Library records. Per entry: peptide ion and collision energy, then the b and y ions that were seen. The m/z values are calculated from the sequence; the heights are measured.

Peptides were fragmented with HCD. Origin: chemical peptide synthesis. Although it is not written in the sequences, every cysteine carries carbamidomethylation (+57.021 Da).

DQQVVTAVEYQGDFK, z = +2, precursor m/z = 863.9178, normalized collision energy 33
147.1128 115 y1+
244.0928 646 b2+
294.1812 207 y2+
372.1514 999 b3+
409.2082 47 y3+
466.2296 264 y4+
471.2198 469 b4+
570.2882 77 b5+
594.2882 163 y5+
671.3359 16 b6+
742.3730 14 b7+
742.3750 14 y13++
757.3515 382 y6+
886.3941 329 y7+
985.4625 314 y8+
1056.4996 262 y9+
1157.5474 598 y10+
1256.6157 466 y11+
1355.6842 134 y12+

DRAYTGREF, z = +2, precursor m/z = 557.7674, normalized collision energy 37
166.0863 163 y1+
272.1353 122 b2+
295.1288 18 y2+
343.1725 41 b3+
386.6848 5 y6++
410.7067 220 b7++
451.2299 17 y3+
475.2279 107 b8++
500.2540 999 y8++
506.2358 93 b4+
508.2514 111 y4+
607.2834 96 b5+
609.2991 224 y5+
664.3049 83 b6+
772.3624 215 y6+
843.3995 312 y7+

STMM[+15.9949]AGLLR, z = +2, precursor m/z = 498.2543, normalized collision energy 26
175.1190 117 y1+
189.0870 299 b2+
288.2030 112 y2+
320.1275 57 b3+
338.6942 86 y6++
401.2871 55 y3+
404.2144 999 y7++
454.7383 188 y8++
458.3085 437 y4+
467.1629 116 b4+
529.3456 671 y5+
538.2000 60 b5+
676.3810 826 y6+
708.3055 25 b7+
807.4216 699 y7+

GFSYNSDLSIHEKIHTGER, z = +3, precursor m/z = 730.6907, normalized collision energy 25
175.1190 82 y1+
205.0972 177 b2+
292.1292 193 b3+
599.2896 65 y5+
610.3307 56 y10++
653.8467 163 y11++
710.3888 246 y12++
712.3737 112 y6+
767.9023 225 y13++
811.4183 529 y14++
868.4398 809 y15++
949.9714 398 y16++
993.4874 999 y17++
1106.5702 76 y9+

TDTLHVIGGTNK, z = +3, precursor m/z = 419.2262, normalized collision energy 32
131.0815 30 y2++
147.1128 999 y1+
217.0819 823 b2+
261.1557 323 y2+
284.6399 64 b5++
362.2034 128 y3+
413.2325 419 y8++
419.2269 933 b8++
469.7745 62 y9++
476.2463 601 y5+
568.2725 147 b5+
577.8118 78 y11++
589.3304 698 y6+
667.3409 65 b6+
688.3988 636 y7+
825.4577 211 y8+

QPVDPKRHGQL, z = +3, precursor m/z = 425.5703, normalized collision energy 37
132.1019 96 y1+
260.1605 61 y2+
369.7221 66 y6++
418.2485 999 y7++
454.2408 97 y4+
508.2752 63 b9++
573.8226 45 y10++
610.3420 195 y5+
738.4370 237 y6+
835.4897 154 y7+

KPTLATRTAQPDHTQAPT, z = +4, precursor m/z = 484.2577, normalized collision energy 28
120.0655 266 y1+
217.1183 493 y2+
226.1550 97 b2+
288.1554 11 y3+
356.8769 11 b10+++
433.7038 7 y8++
473.2564 63 b13+++
506.9390 139 b14+++
534.8116 64 b10++
549.6251 656 b15+++
573.3042 999 b16+++
640.8515 70 b12++
709.3810 46 b13++
747.8684 11 y14++
759.9048 107 b14++

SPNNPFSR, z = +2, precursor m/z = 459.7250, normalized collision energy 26
175.1190 50 y1+
185.0921 170 b2+
253.6397 58 y4++
262.1510 84 y2+
299.1350 48 b3+
310.6612 6 y5++
367.6826 31 y6++
409.2194 88 y3+
413.1779 195 b4+
416.2090 706 y7++
506.2722 999 y4+
620.3151 438 y5+
734.3580 532 y6+
744.3311 18 b7+
831.4108 27 y7+

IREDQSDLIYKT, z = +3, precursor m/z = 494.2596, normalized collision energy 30
120.0655 180 y1+
248.1605 574 y2+
257.6346 65 b4++
262.6576 102 y4++
270.1924 113 b2+
319.1996 77 y5++
321.6639 169 b5++
365.1799 101 b6++
399.2350 60 b3+
411.2238 875 y3+
422.6934 202 b7++
479.2354 35 b8++
514.2620 506 b4+
524.3079 621 y4+
637.3920 323 y5+
642.3206 497 b5+
684.3437 23 y11++
729.3526 133 b6+
752.4189 155 y6+
839.4509 101 y7+
844.3795 999 b7+
957.4636 342 b8+
1070.5476 72 b9+
1233.6110 34 b10+

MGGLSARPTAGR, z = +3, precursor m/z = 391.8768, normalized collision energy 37
175.1190 617 y1+
189.0692 142 b2+
232.1404 107 y2+
246.0907 52 b3+
251.1426 78 y5++
329.1932 45 y6++
364.7117 108 y7++
404.2252 84 y4+
408.2278 274 y8++
464.7698 69 y9++
493.2805 205 y10++
501.2780 940 y5+
521.7913 999 y11++